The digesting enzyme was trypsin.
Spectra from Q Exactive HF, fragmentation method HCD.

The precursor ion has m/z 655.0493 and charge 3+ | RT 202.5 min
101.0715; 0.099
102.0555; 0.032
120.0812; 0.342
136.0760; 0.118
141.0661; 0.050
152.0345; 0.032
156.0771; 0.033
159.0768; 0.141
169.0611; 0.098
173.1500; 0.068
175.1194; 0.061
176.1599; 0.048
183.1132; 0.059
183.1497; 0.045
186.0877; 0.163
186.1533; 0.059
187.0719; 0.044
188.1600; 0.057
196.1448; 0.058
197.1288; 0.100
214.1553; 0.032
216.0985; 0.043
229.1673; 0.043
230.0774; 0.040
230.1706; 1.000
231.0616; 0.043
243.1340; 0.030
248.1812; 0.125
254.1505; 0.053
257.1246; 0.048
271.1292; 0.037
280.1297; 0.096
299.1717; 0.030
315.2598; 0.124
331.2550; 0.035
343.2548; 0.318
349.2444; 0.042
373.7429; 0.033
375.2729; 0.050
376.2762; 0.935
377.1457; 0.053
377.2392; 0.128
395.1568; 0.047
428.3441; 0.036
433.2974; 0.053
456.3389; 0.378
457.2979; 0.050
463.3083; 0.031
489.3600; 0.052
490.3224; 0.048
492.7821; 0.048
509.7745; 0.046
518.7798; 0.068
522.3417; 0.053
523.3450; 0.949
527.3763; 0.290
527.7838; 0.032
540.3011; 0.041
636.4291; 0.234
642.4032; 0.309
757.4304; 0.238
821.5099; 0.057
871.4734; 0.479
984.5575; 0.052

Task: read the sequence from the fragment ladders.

The precursor, m/z 655.0493 with charge state 3+, has neutral mass 1962.126 Da.

Series: y; read from: C-terminus; start: water plus a proton (19.018):
y1 376.2762: +357.2584 = K(+229.16)
y2 523.3450: +147.0688 = F
y3 636.4291: +113.0841 = L/I
y5 821.5099: +185.0808 = a gap (could be A + N, or G + Q, in either order)
From: last y ion; to: whole peptide (MH+); difference: 1141.62 = an unresolved gap

The b-ion series, read from the N-terminus, with a start of 1.007 (one proton):
b1 343.2548: +342.2475 = L/I with the terminal +229.16
b2 456.3389: +113.0841 = L/I
b3 527.3763: +71.0374 = A
b4 642.4032: +115.0269 = D
b5 757.4304: +115.0272 = D
b6 871.4734: +114.0430 = N
b7 984.5575: +113.0841 = L/I

Joining the ladders at b 984.5575 and y 821.5099: 158.07 = a gap (could be A + S, or G + T, in either order)

These singly charged ions give only part of the sequence: [TMT6plex]-LLADDNL[158.07 Da][185.0808 Da]LFK[TMT6plex]. Leu and Ile weigh the same, so both are written L.

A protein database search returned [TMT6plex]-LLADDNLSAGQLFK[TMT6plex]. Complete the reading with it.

SA weighs 158.069, for the gap of 158.07.
GQ weighs 185.080, for the gap of 185.0808.
Total: 1962.119 Da calculated, 1962.126 Da from the precursor.

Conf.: high, 99%
Peak assignments: imm(Q) (101.07) | imm(F) (120.08) | int. SA-H2O (141.07) | int. SA (159.08) | int. GQ (186.09) | int. AD (187.07) | int. SAG (216.10) | int. DN (230.08) | whole tag (230.17) | int. DD (231.06) | int. AGQ (257.12) | int. GQL (299.17) | a1 (315.26) | b1 (343.25) | y1 (376.28) | a2 (428.34) | b2 (456.34) | y2 (523.35) | b3 (527.38) | y3 (636.43) | b4 (642.40) | b5 (757.43) | y5 (821.51) | b6 (871.47) | b7 (984.56)